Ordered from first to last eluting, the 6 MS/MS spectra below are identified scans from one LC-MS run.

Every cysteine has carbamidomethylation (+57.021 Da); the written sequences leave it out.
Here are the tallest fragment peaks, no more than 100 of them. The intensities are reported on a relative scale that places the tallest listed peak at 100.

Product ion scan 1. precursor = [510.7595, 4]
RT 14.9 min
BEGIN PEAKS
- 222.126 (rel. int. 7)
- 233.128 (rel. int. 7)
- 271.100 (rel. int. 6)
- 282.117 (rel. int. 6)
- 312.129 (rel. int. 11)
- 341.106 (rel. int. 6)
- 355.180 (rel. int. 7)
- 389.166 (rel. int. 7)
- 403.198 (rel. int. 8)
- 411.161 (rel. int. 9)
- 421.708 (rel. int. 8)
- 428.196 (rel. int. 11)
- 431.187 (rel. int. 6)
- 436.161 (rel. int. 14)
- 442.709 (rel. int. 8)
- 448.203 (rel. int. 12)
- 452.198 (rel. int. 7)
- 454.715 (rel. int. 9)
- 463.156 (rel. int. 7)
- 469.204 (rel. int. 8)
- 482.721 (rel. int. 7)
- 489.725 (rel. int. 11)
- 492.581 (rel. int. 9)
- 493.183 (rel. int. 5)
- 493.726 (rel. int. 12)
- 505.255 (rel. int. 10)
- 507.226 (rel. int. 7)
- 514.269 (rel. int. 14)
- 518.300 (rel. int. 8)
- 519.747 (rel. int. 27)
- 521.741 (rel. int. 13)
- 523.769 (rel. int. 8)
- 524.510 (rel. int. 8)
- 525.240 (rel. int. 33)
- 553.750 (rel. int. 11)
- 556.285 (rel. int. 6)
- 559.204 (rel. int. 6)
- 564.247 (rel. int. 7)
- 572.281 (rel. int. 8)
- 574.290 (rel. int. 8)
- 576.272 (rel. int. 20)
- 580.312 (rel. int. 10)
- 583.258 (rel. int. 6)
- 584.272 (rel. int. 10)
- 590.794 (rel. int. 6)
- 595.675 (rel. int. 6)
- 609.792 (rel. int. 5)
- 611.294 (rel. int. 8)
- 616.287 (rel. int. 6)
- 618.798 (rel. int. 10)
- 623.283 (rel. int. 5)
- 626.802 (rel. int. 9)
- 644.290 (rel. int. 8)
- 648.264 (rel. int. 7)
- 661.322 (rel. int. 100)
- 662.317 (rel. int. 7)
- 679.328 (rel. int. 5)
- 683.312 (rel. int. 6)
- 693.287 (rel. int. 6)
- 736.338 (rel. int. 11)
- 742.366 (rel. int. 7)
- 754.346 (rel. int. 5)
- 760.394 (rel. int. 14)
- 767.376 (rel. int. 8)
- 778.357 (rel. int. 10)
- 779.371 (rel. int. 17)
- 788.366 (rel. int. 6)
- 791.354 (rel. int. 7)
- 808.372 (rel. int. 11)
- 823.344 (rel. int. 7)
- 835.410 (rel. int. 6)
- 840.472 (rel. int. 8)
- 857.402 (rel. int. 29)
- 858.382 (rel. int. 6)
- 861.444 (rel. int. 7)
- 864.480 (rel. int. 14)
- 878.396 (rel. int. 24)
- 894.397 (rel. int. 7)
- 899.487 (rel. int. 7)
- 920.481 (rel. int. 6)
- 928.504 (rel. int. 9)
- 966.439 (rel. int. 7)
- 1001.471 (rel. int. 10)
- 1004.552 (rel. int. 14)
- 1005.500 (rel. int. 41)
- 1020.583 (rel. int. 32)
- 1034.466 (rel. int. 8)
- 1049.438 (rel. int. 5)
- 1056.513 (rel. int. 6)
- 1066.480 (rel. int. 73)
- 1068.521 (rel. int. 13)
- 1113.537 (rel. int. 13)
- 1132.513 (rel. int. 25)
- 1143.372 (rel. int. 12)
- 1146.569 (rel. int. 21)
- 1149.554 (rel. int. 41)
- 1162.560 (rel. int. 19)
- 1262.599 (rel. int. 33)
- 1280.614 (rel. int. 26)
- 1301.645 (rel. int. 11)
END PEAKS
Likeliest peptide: DHSNKPQSTAITVSAGQGNK
Assignment confidence: 0.90
Other possibilities: none
Precursor mass error: +2.8 ppm | Explained intensity: 32% | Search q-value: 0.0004
Labelled peaks:
| m/z | ion |
|---|---|
| 661.322 | y7 |
| 1066.480 | b10 |
| 1262.599 | b12-H2O |
| 525.240 | b10-NH3^2 |
| 1280.614 | b12 |
| 1162.560 | b11-NH3 |
| 760.394 | y8 |
| 436.161 | b4-H2O |
| 514.269 | y11-H2O^2 |
| 312.129 | a3 |
| 489.725 | b9-NH3^2 |
| 644.290 | y7-NH3 |
| 574.290 | y6 |
| 564.247 | b5-H2O |
| 861.444 | y9 |
| 742.366 | y8-H2O |
| 894.397 | b8 |
| 679.328 | b6 |
| 1049.438 | b10-NH3 |

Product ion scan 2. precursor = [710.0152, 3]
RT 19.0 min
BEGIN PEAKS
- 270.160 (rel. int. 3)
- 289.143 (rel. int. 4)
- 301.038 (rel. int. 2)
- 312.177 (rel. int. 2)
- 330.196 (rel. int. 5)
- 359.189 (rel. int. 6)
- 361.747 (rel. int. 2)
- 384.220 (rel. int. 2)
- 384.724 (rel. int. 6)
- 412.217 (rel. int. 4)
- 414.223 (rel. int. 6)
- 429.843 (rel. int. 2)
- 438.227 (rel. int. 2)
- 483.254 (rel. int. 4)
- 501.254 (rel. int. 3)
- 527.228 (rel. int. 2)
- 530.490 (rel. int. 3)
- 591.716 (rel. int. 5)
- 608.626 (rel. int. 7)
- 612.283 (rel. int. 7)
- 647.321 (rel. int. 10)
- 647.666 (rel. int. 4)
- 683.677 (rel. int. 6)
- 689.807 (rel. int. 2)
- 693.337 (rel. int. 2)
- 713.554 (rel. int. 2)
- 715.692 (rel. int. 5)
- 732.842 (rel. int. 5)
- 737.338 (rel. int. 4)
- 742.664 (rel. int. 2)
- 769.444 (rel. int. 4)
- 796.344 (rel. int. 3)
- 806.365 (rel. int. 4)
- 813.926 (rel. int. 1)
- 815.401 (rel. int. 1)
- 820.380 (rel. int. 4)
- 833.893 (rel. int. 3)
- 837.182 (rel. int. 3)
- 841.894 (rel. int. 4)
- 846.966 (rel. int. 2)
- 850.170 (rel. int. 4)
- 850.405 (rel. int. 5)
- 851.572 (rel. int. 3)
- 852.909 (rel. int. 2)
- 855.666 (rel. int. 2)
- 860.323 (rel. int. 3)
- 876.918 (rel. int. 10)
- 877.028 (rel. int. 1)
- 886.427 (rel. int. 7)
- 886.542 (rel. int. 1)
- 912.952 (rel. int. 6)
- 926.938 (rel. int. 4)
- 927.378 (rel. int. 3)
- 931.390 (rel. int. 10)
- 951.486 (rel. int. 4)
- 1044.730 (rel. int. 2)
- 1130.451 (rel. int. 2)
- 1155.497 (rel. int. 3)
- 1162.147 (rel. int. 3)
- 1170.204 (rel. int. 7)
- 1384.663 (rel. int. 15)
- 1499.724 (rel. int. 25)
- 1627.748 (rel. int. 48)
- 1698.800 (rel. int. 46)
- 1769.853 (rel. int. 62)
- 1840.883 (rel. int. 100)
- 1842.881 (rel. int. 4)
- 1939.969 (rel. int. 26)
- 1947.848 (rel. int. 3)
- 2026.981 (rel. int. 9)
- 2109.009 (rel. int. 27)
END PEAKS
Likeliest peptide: TSVAAAQDNSNTAEPTAPARR
Assignment confidence: 0.90
Other possibilities: none
Precursor mass error: -3.1 ppm | Explained intensity: 61% | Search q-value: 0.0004
Labelled peaks:
| m/z | ion |
|---|---|
| 1840.883 | y18 |
| 1769.853 | y17 |
| 1627.748 | y15 |
| 1698.800 | y16 |
| 1939.969 | y19 |
| 1499.724 | y14 |
| 876.918 | y17-NH3^2 |
| 647.321 | y19^3 |
| 2026.981 | y20 |
| 384.724 | y7^2 |
| 359.189 | b4 |
| 483.254 | b6-H2O |
| 412.217 | b5-H2O |
| 951.486 | y9-NH3 |

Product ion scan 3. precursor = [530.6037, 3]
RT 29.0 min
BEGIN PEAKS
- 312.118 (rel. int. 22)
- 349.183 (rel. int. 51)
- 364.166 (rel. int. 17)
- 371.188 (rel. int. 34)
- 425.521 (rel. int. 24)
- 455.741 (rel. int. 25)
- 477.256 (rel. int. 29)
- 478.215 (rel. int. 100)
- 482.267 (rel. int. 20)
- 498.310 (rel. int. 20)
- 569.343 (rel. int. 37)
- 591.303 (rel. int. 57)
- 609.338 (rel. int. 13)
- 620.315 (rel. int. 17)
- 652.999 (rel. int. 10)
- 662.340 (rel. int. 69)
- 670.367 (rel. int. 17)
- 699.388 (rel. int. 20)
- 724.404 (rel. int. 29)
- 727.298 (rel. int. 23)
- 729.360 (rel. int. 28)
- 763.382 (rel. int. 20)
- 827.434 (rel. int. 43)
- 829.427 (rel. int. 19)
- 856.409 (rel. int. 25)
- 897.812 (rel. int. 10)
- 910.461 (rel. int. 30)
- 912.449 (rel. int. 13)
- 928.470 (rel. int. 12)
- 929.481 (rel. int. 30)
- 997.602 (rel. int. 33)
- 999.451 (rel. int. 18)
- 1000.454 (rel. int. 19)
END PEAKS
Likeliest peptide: LREVAEETALESSR
Assignment confidence: 0.90
Other possibilities: none
Precursor mass error: -10.3 ppm | Explained intensity: 39% | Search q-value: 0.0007
Labelled peaks:
| m/z | ion |
|---|---|
| 662.340 | y6 |
| 591.303 | y5 |
| 349.183 | y3 |
| 827.434 | b7 |
| 569.343 | b5 |
| 910.461 | b8-H2O |
| 455.741 | b8-H2O^2 |
| 763.382 | y7 |
| 498.310 | b4 |
| 928.470 | b8 |

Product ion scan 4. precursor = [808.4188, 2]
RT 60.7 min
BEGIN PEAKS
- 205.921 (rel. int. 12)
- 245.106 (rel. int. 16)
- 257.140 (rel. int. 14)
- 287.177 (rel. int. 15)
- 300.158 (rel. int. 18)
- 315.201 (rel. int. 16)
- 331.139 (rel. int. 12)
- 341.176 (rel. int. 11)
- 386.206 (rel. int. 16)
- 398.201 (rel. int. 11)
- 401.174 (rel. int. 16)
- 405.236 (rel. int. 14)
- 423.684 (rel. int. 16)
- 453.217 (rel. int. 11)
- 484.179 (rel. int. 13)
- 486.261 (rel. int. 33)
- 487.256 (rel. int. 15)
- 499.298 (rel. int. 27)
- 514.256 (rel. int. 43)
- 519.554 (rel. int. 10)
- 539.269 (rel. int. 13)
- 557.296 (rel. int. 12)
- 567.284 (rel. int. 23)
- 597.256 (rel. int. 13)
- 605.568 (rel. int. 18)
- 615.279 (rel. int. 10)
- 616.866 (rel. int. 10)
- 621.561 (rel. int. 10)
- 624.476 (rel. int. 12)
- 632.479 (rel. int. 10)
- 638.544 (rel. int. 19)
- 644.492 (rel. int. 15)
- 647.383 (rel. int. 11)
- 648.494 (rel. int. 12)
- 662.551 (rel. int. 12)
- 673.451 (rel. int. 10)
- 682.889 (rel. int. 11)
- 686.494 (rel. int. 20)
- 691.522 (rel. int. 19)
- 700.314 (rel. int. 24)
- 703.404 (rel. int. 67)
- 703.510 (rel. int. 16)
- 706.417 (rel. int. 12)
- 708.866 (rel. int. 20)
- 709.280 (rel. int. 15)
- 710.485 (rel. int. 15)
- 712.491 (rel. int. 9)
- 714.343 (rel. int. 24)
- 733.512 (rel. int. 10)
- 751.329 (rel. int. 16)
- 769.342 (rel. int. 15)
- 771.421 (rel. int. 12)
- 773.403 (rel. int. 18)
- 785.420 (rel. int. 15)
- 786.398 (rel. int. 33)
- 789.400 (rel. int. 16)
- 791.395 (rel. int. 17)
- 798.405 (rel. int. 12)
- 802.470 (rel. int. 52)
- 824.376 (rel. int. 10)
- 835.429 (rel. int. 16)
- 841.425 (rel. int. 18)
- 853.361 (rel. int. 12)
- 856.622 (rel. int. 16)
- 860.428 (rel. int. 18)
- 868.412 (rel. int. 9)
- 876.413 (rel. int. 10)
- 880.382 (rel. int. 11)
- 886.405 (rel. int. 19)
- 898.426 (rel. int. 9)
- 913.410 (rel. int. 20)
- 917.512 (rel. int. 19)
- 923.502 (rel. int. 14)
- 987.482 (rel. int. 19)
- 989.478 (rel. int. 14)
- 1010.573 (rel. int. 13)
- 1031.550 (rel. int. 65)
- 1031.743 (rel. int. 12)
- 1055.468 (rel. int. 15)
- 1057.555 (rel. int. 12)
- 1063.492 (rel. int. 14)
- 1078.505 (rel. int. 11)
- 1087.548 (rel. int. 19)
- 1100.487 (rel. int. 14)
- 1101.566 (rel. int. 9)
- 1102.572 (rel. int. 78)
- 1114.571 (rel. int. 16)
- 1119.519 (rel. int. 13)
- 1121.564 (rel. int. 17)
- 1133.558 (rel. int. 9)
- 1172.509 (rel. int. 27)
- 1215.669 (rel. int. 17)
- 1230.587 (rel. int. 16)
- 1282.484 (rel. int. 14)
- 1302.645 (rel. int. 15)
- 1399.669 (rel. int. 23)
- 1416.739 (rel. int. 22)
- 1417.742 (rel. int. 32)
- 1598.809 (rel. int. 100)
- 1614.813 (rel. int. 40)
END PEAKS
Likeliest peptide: AQSNIADNVGFALAPK
Assignment confidence: 0.99
Other possibilities: none
Precursor mass error: -8.4 ppm | Explained intensity: 29% | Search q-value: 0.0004
Labelled peaks:
| m/z | ion |
|---|---|
| 1102.572 | y11 |
| 703.404 | y7 |
| 1031.550 | y10 |
| 802.470 | y8 |
| 514.256 | b5 |
| 486.261 | a5 |
| 1417.742 | y14 isotope |
| 700.314 | b7 |
| 567.284 | b6-H2O |
| 1416.739 | y14 |
| 708.866 | y14^2 |
| 913.410 | b9 |
| 1215.669 | y12 |
| 401.174 | b4 |
| 315.201 | y3 |
| 1100.487 | b11-NH3 |

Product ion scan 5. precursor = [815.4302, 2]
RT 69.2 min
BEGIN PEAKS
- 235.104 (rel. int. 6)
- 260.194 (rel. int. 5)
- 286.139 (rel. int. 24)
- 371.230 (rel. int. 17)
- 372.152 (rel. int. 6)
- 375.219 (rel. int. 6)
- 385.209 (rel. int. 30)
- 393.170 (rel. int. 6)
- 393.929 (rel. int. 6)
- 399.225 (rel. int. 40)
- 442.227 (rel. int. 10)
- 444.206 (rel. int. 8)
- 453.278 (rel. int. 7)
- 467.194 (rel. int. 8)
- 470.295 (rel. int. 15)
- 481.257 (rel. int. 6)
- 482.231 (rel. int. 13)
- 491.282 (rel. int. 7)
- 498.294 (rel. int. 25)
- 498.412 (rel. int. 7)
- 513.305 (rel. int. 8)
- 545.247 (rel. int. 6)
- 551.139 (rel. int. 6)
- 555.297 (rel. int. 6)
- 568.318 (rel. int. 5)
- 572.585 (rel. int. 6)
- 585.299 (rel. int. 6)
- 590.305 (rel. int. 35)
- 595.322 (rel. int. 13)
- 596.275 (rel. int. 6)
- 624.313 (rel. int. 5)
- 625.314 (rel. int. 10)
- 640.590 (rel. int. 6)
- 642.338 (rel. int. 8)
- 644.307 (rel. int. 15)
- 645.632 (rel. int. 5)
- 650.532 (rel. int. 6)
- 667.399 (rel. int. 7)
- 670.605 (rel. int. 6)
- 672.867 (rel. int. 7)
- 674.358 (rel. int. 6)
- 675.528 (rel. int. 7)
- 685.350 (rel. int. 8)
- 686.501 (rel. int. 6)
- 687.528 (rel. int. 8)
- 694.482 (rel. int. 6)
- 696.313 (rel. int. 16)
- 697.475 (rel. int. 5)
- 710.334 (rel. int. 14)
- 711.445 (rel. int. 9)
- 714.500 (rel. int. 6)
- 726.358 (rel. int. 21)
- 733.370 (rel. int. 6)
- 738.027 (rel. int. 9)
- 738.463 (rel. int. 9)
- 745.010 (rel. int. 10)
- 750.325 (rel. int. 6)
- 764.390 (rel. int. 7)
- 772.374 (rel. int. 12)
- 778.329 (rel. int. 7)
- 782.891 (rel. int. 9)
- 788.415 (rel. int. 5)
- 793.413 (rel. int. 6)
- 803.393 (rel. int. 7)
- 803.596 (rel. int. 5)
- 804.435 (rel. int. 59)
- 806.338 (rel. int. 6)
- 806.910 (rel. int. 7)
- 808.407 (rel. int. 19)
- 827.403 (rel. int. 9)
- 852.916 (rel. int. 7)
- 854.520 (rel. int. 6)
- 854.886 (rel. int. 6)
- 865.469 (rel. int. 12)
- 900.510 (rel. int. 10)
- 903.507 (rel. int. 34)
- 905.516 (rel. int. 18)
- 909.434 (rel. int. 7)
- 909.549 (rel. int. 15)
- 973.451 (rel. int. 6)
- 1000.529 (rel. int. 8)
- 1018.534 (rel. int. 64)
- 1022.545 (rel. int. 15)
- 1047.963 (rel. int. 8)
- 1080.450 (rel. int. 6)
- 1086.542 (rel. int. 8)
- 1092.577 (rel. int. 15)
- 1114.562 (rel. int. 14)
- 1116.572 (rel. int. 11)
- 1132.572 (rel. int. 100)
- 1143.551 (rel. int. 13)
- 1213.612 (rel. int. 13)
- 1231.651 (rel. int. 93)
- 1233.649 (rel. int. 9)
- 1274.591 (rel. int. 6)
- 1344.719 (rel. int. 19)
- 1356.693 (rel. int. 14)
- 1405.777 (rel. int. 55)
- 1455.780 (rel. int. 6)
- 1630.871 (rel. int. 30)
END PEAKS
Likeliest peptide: GDIIVNDVTLTNDLK
Assignment confidence: 0.99
Other possibilities: none
Precursor mass error: -10.0 ppm | Explained intensity: 46% | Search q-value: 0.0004
Labelled peaks:
| m/z | ion |
|---|---|
| 1132.572 | y10 |
| 1231.651 | y11 |
| 1018.534 | y9 |
| 804.435 | y7 |
| 399.225 | b4 |
| 590.305 | y5 |
| 903.507 | y8 |
| 498.294 | b5 |
| 286.139 | b3 |
| 808.407 | b8-H2O |
| 1344.719 | y12 |
| 1022.545 | b10-H2O |
| 470.295 | a5 |
| 1114.562 | y10-H2O |
| 710.334 | b7-NH3 |
| 1213.612 | y11-H2O |
| 442.227 | internal-IVND |
| 1000.529 | y9-H2O |
| 444.206 | internal-LTND |
| 672.867 | y12^2 |
| 806.910 | prec-NH3^2 |
| 375.219 | y3 |
| 260.194 | y2 |

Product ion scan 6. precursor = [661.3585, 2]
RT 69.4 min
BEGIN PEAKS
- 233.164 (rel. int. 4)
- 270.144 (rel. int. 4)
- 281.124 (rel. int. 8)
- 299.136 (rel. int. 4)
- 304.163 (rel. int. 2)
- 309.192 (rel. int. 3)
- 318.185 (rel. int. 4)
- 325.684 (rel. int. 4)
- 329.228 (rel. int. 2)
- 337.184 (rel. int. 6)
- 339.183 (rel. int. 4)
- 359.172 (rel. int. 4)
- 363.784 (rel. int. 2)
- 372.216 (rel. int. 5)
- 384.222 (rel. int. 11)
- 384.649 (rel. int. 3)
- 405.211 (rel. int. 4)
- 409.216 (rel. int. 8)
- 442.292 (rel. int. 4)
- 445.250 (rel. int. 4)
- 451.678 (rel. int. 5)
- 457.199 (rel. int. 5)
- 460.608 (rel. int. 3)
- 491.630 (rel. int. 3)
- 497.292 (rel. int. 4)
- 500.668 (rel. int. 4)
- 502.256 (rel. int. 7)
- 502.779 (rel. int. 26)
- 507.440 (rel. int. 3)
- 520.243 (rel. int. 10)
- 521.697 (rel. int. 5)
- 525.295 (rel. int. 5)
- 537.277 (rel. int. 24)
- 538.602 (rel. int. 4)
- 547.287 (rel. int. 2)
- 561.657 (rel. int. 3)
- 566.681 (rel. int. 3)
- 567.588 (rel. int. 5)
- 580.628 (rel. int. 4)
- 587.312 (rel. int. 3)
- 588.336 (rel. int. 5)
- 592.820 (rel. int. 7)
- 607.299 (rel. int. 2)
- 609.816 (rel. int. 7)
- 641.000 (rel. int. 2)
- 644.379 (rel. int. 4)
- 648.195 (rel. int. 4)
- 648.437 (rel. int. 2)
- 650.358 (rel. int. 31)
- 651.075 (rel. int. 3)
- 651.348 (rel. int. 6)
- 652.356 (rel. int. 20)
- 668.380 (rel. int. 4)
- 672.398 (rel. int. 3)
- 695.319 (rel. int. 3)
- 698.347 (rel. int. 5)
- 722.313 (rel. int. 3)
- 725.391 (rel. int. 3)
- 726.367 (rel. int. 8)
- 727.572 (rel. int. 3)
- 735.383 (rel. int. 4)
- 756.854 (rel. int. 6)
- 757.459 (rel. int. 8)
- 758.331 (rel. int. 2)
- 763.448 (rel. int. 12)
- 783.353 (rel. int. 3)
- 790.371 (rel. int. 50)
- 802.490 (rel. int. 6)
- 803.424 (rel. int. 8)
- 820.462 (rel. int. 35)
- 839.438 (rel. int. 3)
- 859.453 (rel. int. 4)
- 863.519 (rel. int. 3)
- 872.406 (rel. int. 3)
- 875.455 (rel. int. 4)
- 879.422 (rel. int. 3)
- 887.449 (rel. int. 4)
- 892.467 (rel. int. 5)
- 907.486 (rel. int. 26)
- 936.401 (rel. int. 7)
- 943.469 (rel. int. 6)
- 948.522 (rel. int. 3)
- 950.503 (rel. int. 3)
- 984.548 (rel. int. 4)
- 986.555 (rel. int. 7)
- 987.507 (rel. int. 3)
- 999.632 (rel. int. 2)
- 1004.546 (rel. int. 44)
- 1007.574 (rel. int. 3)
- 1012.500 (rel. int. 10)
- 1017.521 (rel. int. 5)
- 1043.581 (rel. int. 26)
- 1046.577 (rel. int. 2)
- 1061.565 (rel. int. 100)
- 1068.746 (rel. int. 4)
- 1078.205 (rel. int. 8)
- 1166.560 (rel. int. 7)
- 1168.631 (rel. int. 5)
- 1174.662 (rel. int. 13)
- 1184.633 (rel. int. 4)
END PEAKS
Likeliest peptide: FIGPSGLLQAYR
Assignment confidence: 0.99
Other possibilities: none
Precursor mass error: -12.5 ppm | Explained intensity: 52% | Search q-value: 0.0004
Labelled peaks:
| m/z | ion |
|---|---|
| 1061.565 | y10 |
| 1004.546 | y9 |
| 820.462 | y7 |
| 650.358 | y5 |
| 907.486 | y8 |
| 1043.581 | y10-H2O |
| 502.779 | y9^2 |
| 537.277 | y4 |
| 652.356 | prec-H2O^2 |
| 1174.662 | y11 |
| 763.448 | y6 |
| 520.243 | y4-NH3 |
| 409.216 | y3 |
| 803.424 | y7-NH3 |
| 986.555 | y9-H2O |
| 502.256 | b5 |
| 984.548 | b10 |
| 318.185 | b3 |
| 445.250 | y8-H2O^2 |
| 233.164 | a2 |
| 987.507 | y9-NH3 |

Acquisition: Proteins were subjected to digestion with trypsin. Data acquired on timsTOF Pro.